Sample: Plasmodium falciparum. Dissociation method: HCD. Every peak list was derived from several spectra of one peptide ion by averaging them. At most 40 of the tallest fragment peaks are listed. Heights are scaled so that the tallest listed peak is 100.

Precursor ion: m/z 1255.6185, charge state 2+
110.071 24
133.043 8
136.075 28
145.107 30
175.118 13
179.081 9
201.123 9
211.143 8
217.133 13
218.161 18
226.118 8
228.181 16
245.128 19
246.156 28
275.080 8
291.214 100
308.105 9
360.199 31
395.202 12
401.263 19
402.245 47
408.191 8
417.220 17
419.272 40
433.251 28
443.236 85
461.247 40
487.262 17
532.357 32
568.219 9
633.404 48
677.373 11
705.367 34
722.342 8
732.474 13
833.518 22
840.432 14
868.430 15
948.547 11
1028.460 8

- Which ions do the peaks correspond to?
  291.21 y1
419.27 y2
532.36 y3
633.40 y4
732.47 y5
833.52 y6
948.55 y7
246.16 b1
360.20 b2
461.25 b3
705.37 b5
868.43 b6
1028.46 b7
401.26 y2-H2O
402.25 y2-NH3
443.24 b3-H2O
218.16 a1
433.25 a3
677.37 a5
840.43 a6
201.12 internal TV
217.13 internal PF-CO
245.13 internal PF
275.08 internal C[+57.0215]N
308.11 internal C[+57.0215]F
408.19 internal PFY
568.22 internal PFYC[+57.0215]
133.04 immonium C(cam)
136.08 immonium Y
145.11 cleaved tag

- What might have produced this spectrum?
  [+144.1021]-TNTPFYC[+57.0215]FC[+57.0215]NLDTVTIQK[+144.1021] (99%)